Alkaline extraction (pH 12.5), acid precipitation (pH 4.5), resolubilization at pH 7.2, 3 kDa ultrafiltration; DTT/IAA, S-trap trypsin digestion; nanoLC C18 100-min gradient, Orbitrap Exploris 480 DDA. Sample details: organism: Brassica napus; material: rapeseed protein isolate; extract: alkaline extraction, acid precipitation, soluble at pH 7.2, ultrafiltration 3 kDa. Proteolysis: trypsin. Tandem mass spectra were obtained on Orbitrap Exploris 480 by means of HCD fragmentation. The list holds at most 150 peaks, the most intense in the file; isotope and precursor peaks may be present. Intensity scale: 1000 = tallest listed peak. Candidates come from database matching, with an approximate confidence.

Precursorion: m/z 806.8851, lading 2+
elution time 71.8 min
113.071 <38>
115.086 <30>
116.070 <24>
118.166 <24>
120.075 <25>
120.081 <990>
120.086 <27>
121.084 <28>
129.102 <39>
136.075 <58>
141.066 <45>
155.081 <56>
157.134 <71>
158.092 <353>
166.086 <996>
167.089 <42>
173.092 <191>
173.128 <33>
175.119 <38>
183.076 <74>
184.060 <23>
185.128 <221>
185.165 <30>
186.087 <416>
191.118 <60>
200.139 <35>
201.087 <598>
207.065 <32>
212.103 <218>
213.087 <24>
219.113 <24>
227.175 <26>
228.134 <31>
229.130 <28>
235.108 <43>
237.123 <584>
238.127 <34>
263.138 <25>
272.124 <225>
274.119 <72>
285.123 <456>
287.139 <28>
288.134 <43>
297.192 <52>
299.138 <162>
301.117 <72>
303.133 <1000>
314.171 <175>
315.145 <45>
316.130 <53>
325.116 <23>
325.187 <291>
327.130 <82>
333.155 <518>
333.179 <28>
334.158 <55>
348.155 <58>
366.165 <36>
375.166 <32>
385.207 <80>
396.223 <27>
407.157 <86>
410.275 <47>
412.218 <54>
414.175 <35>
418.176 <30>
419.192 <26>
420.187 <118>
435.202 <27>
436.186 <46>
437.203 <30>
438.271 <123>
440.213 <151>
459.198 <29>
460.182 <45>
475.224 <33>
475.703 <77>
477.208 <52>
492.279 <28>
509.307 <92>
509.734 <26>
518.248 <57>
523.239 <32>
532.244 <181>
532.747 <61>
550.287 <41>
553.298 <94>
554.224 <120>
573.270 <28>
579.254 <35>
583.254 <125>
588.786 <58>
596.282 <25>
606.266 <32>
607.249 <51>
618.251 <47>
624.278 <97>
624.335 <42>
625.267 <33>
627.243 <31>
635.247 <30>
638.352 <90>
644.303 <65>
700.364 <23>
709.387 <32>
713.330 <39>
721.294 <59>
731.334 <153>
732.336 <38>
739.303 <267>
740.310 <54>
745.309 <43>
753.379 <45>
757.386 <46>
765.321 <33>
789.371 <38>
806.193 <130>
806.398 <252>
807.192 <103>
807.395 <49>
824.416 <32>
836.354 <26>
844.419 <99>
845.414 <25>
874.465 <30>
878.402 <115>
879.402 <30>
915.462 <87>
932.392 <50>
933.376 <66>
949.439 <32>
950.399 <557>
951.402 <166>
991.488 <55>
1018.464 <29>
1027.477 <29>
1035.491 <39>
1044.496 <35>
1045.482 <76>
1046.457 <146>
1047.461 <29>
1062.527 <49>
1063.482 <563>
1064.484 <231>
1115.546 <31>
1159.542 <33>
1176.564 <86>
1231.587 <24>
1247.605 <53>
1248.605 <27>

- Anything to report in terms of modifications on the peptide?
  No modification to report.

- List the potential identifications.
  1. NAFSGFDPNIIAEAF: secure, 99%

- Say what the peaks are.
  y1 at 166.086 | Imm-F at 120.081 | AE internal at 201.087 | y2 at 237.123 | b10 at 1063.482 | b9 at 950.399 | b3 at 333.155 | b2 at 186.087 | a2 at 158.092 | PNI internal at 325.187 | b7 at 739.303 | b10 isotope at 1064.484 | AEA internal at 272.124 | IA internal at 185.128 | PN internal at 212.103 | AE-CO internal at 173.092 | IAE internal at 314.171 | b9 isotope at 951.402 | DPNI internal at 440.213 | b10-NH3 at 1046.457 | PNII internal at 438.271 | b4 at 420.187 | b6 at 624.278 | PNIIA internal at 509.307 | PNIIAE internal at 638.352 | SGFD internal at 407.157 | b11 at 1176.564 | DPN internal at 327.130 | IAEA internal at 385.207 | AE-H2O internal at 183.076 | IA-CO internal at 157.134 | b9-NH3 at 933.376 | b7-H2O at 721.294 | y3-H2O at 348.155 | b3 isotope at 334.158 | b7 isotope at 740.310 | b3-NH3 at 316.130 | b12 at 1247.605 | b5 at 477.208 | b6-NH3 at 607.249 | b9-H2O at 932.392 | b3-H2O at 315.145 | b5-NH3 at 460.182 | FS internal at 235.108 | y1 isotope at 167.089 | y5 at 550.287 | a10 at 1035.491 | y3 at 366.165 | NI-CO internal at 200.139 | y2 isotope at 238.127 | b11-NH3 at 1159.542 | b6-H2O at 606.266 | NI internal at 228.134 | y8 at 874.465 | y4 at 437.203 | b10-NH3 isotope at 1047.461 | b5-H2O at 459.198 | Imm-F isotope at 121.084 | b12 isotope at 1248.605 | II internal at 227.175 | b8 at 836.354 | y4-H2O at 419.192 | a6 at 596.282 | y2-H2O at 219.113 | DP internal at 213.087

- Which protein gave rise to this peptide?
  11S globulin (HID58_036973, A0ABQ8C9A8, Brassica napus), residues 208 to 222 (other genes whose proteins hold it: 2).

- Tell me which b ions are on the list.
  b2, b3, b4, b5, b6, b7, b8, b9, b10, b11 and b12.

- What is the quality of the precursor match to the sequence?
  Calculated m/z 806.8857 implies an error of -0.8 ppm.

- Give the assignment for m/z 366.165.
  Peak m/z 366.165 -> y3: the last 3 residues (EAF), charge 1+.